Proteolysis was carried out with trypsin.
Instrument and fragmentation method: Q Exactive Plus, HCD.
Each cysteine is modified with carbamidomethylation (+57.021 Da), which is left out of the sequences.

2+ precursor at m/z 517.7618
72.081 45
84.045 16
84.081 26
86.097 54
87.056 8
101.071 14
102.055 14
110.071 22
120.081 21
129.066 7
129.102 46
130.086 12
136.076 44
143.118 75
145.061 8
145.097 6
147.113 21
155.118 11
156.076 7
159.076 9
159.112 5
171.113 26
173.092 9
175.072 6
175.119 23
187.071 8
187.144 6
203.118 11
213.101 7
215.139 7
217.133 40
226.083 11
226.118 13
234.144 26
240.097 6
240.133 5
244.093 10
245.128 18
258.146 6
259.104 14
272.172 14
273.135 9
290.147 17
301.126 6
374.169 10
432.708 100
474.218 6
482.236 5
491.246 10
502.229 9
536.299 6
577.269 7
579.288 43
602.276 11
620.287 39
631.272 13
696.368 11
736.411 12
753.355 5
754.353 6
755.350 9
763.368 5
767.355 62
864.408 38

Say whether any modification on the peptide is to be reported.
None.

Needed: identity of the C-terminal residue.
The residue is lysine (K).

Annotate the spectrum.
147.113	y1 +K
234.144	y2 +S
491.246	y4 +QE
620.287	y5 +E
767.355	y6 +F
864.408	y7 +P
432.708	y7²⁺
171.113	b2 +AV
129.102	y1-H2O
130.086	y1-NH3
474.218	y4-NH3
602.276	y5-H2O
143.118	a2
217.133	int PF-CO
245.128	int PF
374.169	int PFE
502.229	int PFEQ
631.272	int PFEQE
72.081	immonium V
84.045	immonium E-H2O
84.081	immonium K-NH3
101.071	immonium Q
102.055	immonium E
120.081	immonium F

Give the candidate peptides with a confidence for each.
AVPFEQESK, near certain

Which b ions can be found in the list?
b2.

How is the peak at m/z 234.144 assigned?
Peak m/z 234.144 -> y2: the last 2 residues (SK), charge 1+.

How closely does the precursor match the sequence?
Theoretical m/z 517.7613; mass error +1.0 ppm.

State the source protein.
Metabotropic glutamate receptor 2 (Grm2, Q14BI2), residues 369 to 377.